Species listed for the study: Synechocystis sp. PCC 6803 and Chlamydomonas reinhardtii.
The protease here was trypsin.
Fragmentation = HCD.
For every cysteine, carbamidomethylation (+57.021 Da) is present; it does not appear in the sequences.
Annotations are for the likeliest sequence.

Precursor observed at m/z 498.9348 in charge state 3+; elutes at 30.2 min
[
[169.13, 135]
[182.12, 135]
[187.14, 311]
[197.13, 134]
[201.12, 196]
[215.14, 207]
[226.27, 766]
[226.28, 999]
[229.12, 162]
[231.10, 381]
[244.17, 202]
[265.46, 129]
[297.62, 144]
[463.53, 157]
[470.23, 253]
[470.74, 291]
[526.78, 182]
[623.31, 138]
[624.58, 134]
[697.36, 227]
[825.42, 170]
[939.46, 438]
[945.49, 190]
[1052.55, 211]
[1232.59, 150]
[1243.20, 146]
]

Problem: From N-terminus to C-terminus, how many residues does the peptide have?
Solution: Number of residues: 13.

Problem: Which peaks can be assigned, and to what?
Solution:
187.14: a2
197.13: b2-H2O
215.14: b2
244.17: y2
470.23: y8²⁺
470.74: y8²⁺ M+1
526.78: y9²⁺
697.36: y6
825.42: y7
939.46: y8
1052.55: y9

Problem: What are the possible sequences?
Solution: {"LTEVINQTHTNPK": "99%"}

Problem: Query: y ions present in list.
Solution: y2, y6, y7, y8 and y9.

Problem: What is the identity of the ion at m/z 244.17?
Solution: The peak at m/z 244.17 is assigned to y2, which represents the last 2 residues (PK), charge 1+.

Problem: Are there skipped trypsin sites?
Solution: None were missed.

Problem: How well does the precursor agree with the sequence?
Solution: Compared with the calculated m/z (498.9352), the error amounts to -0.8 ppm.